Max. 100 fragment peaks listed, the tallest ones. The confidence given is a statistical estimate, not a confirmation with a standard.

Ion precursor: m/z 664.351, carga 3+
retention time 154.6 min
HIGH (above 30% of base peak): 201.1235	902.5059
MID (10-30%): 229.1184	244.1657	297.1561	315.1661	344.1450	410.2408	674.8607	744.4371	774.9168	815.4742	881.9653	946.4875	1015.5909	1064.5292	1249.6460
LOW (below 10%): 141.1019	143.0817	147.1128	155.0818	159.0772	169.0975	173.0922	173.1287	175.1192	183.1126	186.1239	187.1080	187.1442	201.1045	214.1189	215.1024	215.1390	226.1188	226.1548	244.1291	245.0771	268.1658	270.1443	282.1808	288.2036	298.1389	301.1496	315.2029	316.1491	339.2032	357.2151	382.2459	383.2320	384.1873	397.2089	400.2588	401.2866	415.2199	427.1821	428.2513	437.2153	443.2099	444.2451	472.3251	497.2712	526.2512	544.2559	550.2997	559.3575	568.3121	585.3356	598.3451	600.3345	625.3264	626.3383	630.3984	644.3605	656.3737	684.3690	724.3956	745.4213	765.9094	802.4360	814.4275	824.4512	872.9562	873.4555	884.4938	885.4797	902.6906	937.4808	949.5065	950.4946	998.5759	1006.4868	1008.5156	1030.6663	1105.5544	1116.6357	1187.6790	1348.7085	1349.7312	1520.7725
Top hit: VEDVTVVK[+57.0215]DFGTSLEAPK [0.90]
PTMs: carbamidomethylation on K8
Formula: C88H143N21O31
Theoretical neutral mass: 1990.0259 Da
Share of listed intensity explained: 40%
Bond coverage: 15 of 17
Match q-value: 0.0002
Measured neutral mass: 1990.031 Da
Annotation: [(147.1128, "y1+"), (201.1235, "a2+"), (226.1548, "y2-H2O+"), (229.1184, "b2+"), (244.1657, "y2+"), (298.1389, "internal EAP"), (315.2029, "y3+"), (316.1491, "a3+"), (344.1450, "b3+"), (415.2199, "a4+"), (443.2099, "b4+"), (444.2451, "y4+"), (526.2512, "b5-H2O+"), (544.2559, "b5+"), (625.3264, "y11++"), (644.3605, "y6+"), (674.8607, "y12++"), (724.3956, "y13++"), (765.9094, "y14-H2O++"), (774.9168, "y14++"), (802.4360, "y8+"), (824.4512, "y15++"), (872.9562, "y16-H2O++"), (873.4555, "y16-NH3++"), (881.9653, "y16++"), (937.4808, "y17-H2O++"), (946.4875, "y17++"), (949.5065, "y9+"), (1064.5292, "y10+"), (1249.6460, "y11+"), (1348.7085, "y12+")]

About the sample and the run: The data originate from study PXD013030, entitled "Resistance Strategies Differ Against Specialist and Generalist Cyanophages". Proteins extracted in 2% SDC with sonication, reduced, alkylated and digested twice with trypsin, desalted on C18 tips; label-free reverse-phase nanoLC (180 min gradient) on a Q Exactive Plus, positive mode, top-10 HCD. Sample details: organism: Synechococcus; treatment: cyanophage infection. The digesting enzyme was trypsin. Fragmentation mode: HCD.